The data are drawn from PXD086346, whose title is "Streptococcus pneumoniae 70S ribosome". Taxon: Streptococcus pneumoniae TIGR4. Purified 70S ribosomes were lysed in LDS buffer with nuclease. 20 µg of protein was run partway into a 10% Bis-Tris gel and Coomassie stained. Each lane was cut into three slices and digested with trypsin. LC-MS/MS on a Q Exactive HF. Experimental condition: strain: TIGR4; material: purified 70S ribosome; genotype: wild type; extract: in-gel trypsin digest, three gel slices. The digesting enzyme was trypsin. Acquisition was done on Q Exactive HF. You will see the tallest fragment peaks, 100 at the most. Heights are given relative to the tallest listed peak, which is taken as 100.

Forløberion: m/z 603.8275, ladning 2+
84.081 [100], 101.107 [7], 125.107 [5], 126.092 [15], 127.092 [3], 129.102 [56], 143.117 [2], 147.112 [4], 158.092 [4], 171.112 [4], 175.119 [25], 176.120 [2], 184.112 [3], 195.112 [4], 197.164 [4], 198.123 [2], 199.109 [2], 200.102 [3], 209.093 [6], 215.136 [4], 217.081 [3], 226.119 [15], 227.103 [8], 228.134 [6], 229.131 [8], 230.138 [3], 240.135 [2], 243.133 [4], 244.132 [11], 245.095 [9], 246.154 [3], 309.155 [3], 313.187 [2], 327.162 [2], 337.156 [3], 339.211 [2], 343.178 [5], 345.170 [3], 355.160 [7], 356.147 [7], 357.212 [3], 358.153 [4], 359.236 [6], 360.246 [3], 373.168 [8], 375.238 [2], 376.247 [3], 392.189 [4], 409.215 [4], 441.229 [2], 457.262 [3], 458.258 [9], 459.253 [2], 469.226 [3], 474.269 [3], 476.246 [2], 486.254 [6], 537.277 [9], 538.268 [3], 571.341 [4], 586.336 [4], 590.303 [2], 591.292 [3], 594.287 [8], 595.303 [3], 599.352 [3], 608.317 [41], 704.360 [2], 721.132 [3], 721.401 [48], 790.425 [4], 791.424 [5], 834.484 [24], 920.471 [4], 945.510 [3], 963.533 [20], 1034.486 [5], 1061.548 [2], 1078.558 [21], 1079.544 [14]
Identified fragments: 175.119 -> y1 +R, 246.154 -> y2 +A, 409.215 -> y3 +Y, 537.277 -> y4 +Q, 608.317 -> y5 +A, 721.401 -> y6 +I, 834.484 -> y7 +I, 963.533 -> y8 +E, 1078.558 -> y9 +N(deam), 244.132 -> b2 +KN(deam), 373.168 -> b3 +E, 486.254 -> b4 +I, 158.092 -> y1-NH3, 229.131 -> y2-NH3, 392.189 -> y3-NH3, 591.292 -> y5-NH3, 704.360 -> y6-NH3, 945.510 -> y8-H2O, 226.119 -> b2-H2O, 227.103 -> b2-NH3, 355.160 -> b3-H2O, 356.147 -> b3-NH3, 469.226 -> b4-NH3, 101.107 -> a1, 595.303 -> parent-NH3^2+, 200.102 -> int(AQ), 243.133 -> int(EI), 313.187 -> int(IAQ), 84.081 -> K-NH3 immonium
Sequence: KN(deam)EIIAQYAR
P(correct): 0.99
Competing matches: none
Modifications: deamidation on N2
Theoretical neutral mass: 1205.6404 Da
Bonds covered: 9 of 9
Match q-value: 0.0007
From protein: Small ribosomal subunit protein uS15 (rpsO, Q97PI9)
Position in protein: 8-17
Precursor neutral mass: 1205.640 Da
Stretches of unproven order: none